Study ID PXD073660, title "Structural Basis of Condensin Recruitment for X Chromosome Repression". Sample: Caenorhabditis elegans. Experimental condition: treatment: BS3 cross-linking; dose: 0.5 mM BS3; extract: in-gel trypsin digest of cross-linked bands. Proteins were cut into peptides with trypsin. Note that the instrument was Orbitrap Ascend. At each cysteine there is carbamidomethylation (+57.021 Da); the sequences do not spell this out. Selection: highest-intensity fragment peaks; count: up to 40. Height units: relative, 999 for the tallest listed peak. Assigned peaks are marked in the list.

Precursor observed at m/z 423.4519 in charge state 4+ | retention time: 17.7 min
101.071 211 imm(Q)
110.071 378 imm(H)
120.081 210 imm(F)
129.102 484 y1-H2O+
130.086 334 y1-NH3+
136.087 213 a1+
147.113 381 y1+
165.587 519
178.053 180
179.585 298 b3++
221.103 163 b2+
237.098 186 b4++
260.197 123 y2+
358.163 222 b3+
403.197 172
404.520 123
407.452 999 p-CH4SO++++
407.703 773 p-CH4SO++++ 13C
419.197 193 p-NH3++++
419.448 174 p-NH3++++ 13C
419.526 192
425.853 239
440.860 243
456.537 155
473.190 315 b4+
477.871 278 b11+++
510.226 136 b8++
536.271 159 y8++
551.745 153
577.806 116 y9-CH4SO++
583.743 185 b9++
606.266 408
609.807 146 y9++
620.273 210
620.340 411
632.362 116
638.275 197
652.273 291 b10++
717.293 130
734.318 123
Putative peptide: (+26.02)-HGHDFNREM(+15.99)HQLK (confidence 80%)
Neutral mass: 1689.778 Da